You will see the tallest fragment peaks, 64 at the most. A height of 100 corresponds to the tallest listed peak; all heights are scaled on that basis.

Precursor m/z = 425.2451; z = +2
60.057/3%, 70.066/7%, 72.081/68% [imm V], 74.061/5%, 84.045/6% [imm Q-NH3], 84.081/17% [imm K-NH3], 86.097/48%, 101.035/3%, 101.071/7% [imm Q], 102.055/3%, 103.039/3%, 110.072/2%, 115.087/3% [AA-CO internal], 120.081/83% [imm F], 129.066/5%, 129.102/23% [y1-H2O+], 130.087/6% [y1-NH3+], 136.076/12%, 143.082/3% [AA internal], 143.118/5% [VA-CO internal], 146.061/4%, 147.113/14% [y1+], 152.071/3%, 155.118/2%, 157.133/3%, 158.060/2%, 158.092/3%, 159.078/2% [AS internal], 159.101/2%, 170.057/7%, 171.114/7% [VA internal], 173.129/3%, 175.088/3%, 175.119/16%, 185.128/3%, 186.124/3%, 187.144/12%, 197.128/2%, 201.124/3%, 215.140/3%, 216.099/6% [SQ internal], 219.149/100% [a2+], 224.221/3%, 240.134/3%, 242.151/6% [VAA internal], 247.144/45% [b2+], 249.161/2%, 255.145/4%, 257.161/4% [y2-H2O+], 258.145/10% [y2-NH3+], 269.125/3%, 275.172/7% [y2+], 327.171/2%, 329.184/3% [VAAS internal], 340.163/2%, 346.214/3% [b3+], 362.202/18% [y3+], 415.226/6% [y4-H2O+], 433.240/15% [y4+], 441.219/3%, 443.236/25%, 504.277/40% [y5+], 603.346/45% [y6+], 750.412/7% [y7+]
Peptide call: VFVAASQK (prob. 0.99)
Modifications: none; Theoretical neutral mass: 848.4756 Da; Precursor mass error: +0.1 ppm; Matched intensity: 72%; Protein: Eukaryotic translation initiation factor 3 subunit A (RPG1, P38249); Residues the ladder does not order: none

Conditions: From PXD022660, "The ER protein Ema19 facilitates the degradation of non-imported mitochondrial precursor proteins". The study's record names Chlamydomonas reinhardtii and Saccharomyces cerevisiae. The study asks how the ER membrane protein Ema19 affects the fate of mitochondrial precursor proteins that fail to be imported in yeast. The sample: material: cell lysate; medium: full medium with 2% glucose; extract: GFP-Trap co-immunoprecipitation, on-bead tryptic digest. Peptides were produced with trypsin as the protease. Mass spectrometer used: Q Exactive HF. Fragment m/z values are singly charged equivalents where a charge could be assigned, and as recorded otherwise.